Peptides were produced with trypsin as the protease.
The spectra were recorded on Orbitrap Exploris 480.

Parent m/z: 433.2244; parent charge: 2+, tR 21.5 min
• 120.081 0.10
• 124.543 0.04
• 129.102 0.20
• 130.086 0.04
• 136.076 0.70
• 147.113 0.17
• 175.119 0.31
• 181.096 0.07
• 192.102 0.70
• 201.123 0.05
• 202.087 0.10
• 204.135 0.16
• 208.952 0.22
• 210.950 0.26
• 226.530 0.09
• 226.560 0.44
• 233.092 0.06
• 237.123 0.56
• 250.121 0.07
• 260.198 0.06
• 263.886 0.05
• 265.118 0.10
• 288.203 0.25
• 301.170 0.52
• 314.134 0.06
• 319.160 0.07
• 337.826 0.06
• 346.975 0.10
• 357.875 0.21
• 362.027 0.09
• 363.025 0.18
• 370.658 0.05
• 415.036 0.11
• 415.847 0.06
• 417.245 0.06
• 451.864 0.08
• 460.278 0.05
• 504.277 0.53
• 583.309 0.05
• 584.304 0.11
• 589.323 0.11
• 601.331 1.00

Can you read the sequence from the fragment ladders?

The neutral mass of the precursor (m/z 433.2244, 2+) is 864.434 Da.

y series from the C-terminal end, starting value H2O + H+ (19.018):
y1 175.119: +156.101 = R
y2 288.203: +113.084 = L/I
y3 417.245: +129.042 = E
y4 504.277: +87.032 = S
y5 601.331: +97.054 = P
From the last y ion to the whole peptide (MH+): 264.11 = a gap consistent with T + Y

Combined: (264.11 Da)PSELR. These steps give only the mass of each gap. Each L may be isoleucine.

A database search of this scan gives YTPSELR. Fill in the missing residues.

- YT: calculated 264.111, observed 264.11
Calculated mass 864.434 Da; observed 864.434 Da.

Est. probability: 99%
Peak annotations: 136.076 = imm(Y) | 175.119 = y1 | 237.123 = a2 | 265.118 = b2 | 288.203 = y2 | 301.170 = y5^2+ | 314.134 = int. PSE | 417.245 = y3 | 504.277 = y4 | 584.304 = y5-17 | 601.331 = y5